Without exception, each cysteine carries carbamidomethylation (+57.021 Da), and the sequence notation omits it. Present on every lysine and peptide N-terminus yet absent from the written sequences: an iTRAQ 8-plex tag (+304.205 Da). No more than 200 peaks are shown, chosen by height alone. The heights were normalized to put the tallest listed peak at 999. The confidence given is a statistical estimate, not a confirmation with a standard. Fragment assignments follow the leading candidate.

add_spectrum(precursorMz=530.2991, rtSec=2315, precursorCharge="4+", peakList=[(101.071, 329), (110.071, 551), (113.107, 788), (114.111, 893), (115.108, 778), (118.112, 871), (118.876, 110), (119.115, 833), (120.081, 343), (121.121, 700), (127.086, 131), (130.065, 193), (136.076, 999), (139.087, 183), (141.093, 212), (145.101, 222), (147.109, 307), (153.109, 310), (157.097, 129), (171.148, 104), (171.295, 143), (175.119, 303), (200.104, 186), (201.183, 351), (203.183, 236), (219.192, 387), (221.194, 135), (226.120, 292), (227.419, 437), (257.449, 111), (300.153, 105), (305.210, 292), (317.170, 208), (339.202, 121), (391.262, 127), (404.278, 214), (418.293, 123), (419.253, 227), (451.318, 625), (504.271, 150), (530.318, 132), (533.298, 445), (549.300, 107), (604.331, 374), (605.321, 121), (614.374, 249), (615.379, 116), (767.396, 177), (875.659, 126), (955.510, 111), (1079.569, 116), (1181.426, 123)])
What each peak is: 451.318 y1, 614.374 y2, 419.253 b1, 533.298 b2, 604.331 b3, 767.396 b4, 1079.569 b7, 391.262 a1, 339.202 int(PQL), 101.071 imm Q, 136.076 imm Y, 305.210 intact tag, 113.107 tag reporter, 114.111 tag reporter, 115.108 tag reporter, 118.112 tag reporter, 119.115 tag reporter, 121.121 tag reporter, 615.379 y2 isotope
Top hit: NNAYLAQSPQLYK (confident, 99%)
PTMs: only the fixed ones; Chemical formula: C82[13C]14H152N24[15N]2O27; Calculated mass: 2117.1731 Da; Precursor mass error: -2.7 ppm; Intensity explained: 57%; Bonds covered: 7 of 12; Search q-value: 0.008; Order not shown by the fragments: L5-Q7, S8-L11

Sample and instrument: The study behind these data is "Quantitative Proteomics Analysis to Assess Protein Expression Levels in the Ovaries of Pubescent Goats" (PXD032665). organism=Capra hircus. Recorded for this sample: strain: Anhui white goat; material: ovary; itraq mix: prepubertal and pubertal ovaries. The protein sample was treated with trypsin for digestion. Data acquired on Q Exactive HF.